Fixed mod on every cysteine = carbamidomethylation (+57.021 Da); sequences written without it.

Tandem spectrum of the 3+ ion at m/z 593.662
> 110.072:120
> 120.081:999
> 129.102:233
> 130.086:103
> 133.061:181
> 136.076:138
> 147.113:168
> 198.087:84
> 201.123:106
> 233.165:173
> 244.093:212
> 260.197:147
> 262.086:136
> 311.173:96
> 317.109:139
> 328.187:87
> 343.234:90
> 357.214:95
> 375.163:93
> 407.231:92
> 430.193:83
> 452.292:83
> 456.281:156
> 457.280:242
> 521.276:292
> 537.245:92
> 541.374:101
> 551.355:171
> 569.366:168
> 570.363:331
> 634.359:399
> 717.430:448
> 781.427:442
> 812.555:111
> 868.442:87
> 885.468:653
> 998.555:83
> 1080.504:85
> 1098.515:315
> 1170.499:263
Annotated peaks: 120.081 = F immonium, 885.468 = b8+, 717.430 = y6-CH4SO+, 781.427 = y6+, 634.359 = y5+, 570.363 = y5-CH4SO+, 521.276 = y4+, 457.280 = y4-CH4SO+, 129.102 = y1-H2O+, 551.355 = b5-H2O+, 147.113 = y1+, 569.366 = b5+, 456.281 = b4+, 260.197 = y2+, 317.109 = SND internal, 262.086 = NM(+15.99) internal, 201.123 = LS internal, 130.086 = y1-NH3+, 541.374 = a5+, 357.214 = b3+, 407.231 = y3+, 343.234 = y3-CH4SO+, 328.187 = LDV internal, 868.442 = b8-NH3+, 430.193 = LSND internal, 998.555 = b9+
Potential peptides:
1. KLDVLSNDLFINM(+15.99)LK, probability 0.99
Monoisotopic mass: 1777.9648 Da; Intensity explained: 75%; Bond coverage: 10 of 14; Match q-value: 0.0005; Residues whose order the peaks leave open: K1-D3, S6-D8

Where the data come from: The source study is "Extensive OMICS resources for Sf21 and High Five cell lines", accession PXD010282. The study covers Spodoptera frugiperda and Trichoplusia ni. Recorded for this sample: strain: Sf21; material: cells; extract: tryptic peptides, high pH reversed-phase prefractionated; method: MaxQuant Andromeda peak list, HCD FTMS. Proteolysis was carried out with trypsin. Note that fragments of known charge are reported as if singly charged.